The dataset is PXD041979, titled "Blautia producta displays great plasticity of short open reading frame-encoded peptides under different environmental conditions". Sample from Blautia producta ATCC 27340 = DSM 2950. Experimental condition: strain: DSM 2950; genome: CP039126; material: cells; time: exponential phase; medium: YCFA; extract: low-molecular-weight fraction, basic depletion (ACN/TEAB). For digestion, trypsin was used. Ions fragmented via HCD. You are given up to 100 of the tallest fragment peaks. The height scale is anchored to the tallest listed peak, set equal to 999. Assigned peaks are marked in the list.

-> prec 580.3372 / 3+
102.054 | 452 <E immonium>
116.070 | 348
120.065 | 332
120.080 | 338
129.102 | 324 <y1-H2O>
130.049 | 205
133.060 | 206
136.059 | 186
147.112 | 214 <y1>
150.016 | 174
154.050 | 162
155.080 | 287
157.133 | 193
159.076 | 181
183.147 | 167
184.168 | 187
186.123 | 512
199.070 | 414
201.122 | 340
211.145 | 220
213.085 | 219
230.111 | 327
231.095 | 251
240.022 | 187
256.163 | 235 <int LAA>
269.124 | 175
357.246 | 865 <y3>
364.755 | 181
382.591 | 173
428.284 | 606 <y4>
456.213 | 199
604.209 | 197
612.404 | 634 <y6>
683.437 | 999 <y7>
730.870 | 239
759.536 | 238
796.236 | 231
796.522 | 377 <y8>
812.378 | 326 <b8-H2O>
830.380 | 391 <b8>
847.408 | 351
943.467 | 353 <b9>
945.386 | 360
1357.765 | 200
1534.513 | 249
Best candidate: ITAEQASELLAALAPLK (90%)
Mods: none; Monoisotopic mass: 1737.9877 Da; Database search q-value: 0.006; Protein's organism: Blautia producta; Stretches of unproven order: I1-E8, A12-L13, P15-L16